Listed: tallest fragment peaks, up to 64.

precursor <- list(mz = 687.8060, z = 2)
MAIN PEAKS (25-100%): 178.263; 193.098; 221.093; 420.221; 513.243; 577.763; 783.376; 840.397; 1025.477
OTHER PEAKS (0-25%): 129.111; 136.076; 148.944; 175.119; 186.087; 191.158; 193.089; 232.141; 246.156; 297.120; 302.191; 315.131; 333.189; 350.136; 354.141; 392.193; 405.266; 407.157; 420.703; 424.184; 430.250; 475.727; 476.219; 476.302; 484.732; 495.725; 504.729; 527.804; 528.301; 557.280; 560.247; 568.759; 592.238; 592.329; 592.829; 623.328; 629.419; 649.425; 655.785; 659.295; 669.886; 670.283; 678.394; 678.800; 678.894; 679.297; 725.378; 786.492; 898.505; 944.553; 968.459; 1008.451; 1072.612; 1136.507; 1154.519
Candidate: GYEGQGPEHSSAR
Estimated confidence: secure, 99%
PTMs: none | Calculated monoisotopic mass: 1373.5960 Da | Matched intensity: 72% | Cleavages seen: 11 of 12 | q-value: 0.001 | Protein: 2-oxoglutarate dehydrogenase E1 component (sucA, Q2K3F2) | Order not fixed by the main ion series: P7-E8
Peak assignments:
136.076 imm. Y
175.119 y1
186.087 GQ internal
193.098 a2
221.093 b2
246.156 y2
297.120 EGQ-18 internal
315.131 EGQ internal
333.189 y3
350.136 b3
354.141 EHS internal
392.193 y7^2+
407.157 b4
420.221 y4
420.703 y8^2+
475.727 y9-18^2+
476.219 y9-17^2+
484.732 y9^2+
504.729 y10-17^2+
513.243 y10^2+
557.280 y5
568.759 y11-18^2+
577.763 y11^2+
592.238 b6
659.295 y12^2+
678.800 prec-18^2+
679.297 prec-17^2+
783.376 y7
840.397 y8
968.459 y9
1008.451 y10-17
1025.477 y10
1136.507 y11-18
1154.519 y11

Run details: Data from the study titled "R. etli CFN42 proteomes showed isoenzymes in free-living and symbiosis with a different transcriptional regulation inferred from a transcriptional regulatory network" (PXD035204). Sample source (organism): Rhizobium etli CFN 42. The sample: strain: CFN42; material: free-living cells; setting: free-living culture; time: 6 h growth; medium: minimal medium with ammonium chloride and succinate. Protease used: trypsin. Fragmentation by HCD; spectra measured on LTQ.